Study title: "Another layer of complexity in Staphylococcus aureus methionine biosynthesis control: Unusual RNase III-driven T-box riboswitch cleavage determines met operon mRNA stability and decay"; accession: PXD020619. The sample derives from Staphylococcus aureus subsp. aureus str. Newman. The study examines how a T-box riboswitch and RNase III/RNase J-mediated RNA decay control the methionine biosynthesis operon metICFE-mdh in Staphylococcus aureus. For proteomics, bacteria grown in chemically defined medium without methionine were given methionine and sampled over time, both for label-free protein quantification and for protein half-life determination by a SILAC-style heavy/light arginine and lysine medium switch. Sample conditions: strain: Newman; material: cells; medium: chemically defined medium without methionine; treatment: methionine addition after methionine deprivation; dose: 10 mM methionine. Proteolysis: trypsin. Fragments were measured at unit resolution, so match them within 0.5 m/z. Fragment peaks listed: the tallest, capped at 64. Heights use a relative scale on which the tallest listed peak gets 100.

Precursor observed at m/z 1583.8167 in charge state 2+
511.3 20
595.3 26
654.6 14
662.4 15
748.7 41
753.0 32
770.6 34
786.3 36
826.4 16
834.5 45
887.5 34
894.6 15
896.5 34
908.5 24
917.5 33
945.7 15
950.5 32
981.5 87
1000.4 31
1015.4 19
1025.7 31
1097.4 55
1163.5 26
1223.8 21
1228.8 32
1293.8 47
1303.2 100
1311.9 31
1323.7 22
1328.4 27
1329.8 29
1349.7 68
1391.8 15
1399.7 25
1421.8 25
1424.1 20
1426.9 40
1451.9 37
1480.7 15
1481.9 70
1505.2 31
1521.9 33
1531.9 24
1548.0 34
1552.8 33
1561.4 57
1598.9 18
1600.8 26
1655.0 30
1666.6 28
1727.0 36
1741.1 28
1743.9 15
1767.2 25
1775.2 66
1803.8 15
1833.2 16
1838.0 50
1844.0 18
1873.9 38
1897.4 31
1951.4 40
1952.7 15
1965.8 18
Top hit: GPIHFNLPFRDPLTPDLNATELLTSEMK
ID confidence: toss-up, 60%
Other candidates: none
Assigned peaks: y5 (595.3) | y8 (950.5) | y12 (1349.7) | b12 (1391.8)